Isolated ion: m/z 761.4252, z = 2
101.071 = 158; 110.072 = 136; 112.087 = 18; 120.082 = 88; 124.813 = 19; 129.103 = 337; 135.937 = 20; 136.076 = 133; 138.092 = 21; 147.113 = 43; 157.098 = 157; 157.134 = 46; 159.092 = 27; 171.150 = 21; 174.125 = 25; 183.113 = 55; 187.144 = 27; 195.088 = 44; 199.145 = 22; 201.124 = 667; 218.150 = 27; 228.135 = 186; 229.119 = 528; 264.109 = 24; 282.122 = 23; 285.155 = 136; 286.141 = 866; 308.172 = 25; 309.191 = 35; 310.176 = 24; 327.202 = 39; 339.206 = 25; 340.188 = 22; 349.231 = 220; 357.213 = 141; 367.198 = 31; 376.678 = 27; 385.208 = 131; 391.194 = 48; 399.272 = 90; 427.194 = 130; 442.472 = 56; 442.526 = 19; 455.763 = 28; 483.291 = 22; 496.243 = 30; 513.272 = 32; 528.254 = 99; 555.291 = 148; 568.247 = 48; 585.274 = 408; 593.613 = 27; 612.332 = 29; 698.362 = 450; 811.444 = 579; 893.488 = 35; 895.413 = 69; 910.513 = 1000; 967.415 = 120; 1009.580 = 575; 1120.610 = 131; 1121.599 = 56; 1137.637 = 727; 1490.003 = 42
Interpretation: DLGVQVVILGHSER
Chance of being right: 99%
PTMs: none
Intensity explained: 83%
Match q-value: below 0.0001
Neutral mass: 1520.836 Da
Peak annotations: y3 +SER = 391.194, y4 +H = 528.254, y5 +G = 585.274, y6 +L = 698.362, y7 +I = 811.444, y8 +V = 910.513, y8++ = 455.763, y9 +V = 1009.580, y10 +Q = 1137.637, b2 +DL = 229.119, b3 +G = 286.141, b4 +V = 385.208, b5 +Q = 513.272, b6 +V = 612.332, y5-NH3 = 568.247, y8-NH3 = 893.488, y10-NH3 = 1120.610, b4-H2O = 367.198, b5-NH3 = 496.243, a2 = 201.124, a4 = 357.213, int GV-CO = 129.103, int GV = 157.098, int VV-CO = 171.150, int GH = 195.088, int VV = 199.145, int VQ = 228.135, int GHS-H2O = 264.109, int GHS = 282.122, int GVQ = 285.155, int LGH = 308.172, int VQV = 327.202, imm(Q) = 101.071, imm(H) = 110.072, imm(R-NH3) = 112.087

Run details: Enzymatic digestion was performed using trypsin. Run on Q Exactive.